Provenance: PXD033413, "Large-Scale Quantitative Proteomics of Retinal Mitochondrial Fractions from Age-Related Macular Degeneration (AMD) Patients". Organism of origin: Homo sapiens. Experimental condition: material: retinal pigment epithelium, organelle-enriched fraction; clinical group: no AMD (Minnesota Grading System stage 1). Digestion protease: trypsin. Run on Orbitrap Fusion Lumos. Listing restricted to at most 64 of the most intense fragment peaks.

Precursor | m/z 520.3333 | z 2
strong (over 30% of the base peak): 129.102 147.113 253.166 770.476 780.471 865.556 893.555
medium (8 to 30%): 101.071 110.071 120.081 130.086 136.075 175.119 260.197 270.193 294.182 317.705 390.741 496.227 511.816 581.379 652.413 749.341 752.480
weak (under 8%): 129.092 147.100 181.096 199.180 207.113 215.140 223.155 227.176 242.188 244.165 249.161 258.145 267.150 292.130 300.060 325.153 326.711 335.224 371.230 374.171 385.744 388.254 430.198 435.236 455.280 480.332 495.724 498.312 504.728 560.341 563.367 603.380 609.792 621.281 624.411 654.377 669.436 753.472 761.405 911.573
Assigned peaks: 101.071 -> Imm-Q, 129.102 -> y1-18, 130.086 -> y1-17, 147.113 -> y1, 215.140 -> int. IT, 242.188 -> y2-18, 253.166 -> b2-17, 260.197 -> y2, 270.193 -> b2, 317.705 -> b6-18^2, 326.711 -> b6^2, 371.230 -> y3-17, 385.744 -> y7^2, 388.254 -> y3, 390.741 -> b7^2, 455.280 -> y8-17^2, 480.332 -> b4, 511.816 -> parent-17^2, 560.341 -> y5, 563.367 -> b5-18, 581.379 -> b5, 652.413 -> b6, 752.480 -> a7, 770.476 -> y7, 780.471 -> b7, 865.556 -> a8, 893.555 -> b8
Peptide: LRPITAQLK
How sure: very high
Mods: none
Theoretical neutral mass: 1038.6550 Da
Error: -2.8 ppm
Matched intensity: 68%
Cleavages seen: 6 of 8
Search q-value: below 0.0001
From protein: Dedicator of cytokinesis protein 7 (DOCK7, Q96N67)
Species: Homo sapiens
Measured neutral mass: 1038.652 Da
Stretches of unproven order: L1-R2, P3-I4